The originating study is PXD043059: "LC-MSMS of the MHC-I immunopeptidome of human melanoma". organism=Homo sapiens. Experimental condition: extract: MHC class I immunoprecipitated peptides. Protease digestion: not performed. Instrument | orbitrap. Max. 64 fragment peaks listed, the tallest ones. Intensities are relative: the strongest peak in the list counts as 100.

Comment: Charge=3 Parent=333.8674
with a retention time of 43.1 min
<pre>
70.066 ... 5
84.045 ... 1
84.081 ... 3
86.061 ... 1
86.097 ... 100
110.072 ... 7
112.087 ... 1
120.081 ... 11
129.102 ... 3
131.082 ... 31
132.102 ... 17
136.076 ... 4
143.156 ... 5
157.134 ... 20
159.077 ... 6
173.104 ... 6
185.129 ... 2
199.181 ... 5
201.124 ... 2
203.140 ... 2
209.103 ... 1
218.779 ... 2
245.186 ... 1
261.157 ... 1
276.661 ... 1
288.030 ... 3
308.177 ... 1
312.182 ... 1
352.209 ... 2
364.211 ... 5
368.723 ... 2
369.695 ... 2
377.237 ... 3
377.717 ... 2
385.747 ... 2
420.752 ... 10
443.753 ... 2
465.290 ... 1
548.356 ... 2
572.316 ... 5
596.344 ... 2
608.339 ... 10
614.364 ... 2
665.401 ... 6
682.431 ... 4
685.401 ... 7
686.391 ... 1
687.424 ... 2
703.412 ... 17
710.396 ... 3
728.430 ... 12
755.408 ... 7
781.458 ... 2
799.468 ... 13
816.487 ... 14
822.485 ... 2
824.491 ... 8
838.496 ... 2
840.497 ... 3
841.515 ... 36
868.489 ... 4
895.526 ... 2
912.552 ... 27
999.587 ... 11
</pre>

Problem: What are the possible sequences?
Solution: SAHRRFLL
Match probability: 0.99

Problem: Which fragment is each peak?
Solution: y(1) +L at 132.102, y(2) +L at 245.186, y(4) +RF at 548.356, y(6) +HR at 841.515, y(7) +A at 912.552, b(2) +SA at 159.077, b(5) +HRR at 608.339, b(6) +F at 755.408, b(7) +L at 868.489, y(5)-NH3 at 687.424, y(6)-NH3 at 824.491, y(7)-NH3 at 895.526, b(6)-NH3++ at 369.695, a(2) at 131.082, a(7) at 840.497, prec at 999.587, internal-AH at 209.103, internal-FL at 261.157, imm. L/I at 86.097, imm. H at 110.072, imm. R-NH3 at 112.087, imm. F at 120.081

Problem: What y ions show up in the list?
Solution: y1, y2, y4, y6 and y7.

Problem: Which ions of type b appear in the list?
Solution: b2, b5, b6 and b7.

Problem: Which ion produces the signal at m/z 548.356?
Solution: That's y(4) at m/z 548.356, in other words the last 4 residues (RFLL), charge 1+.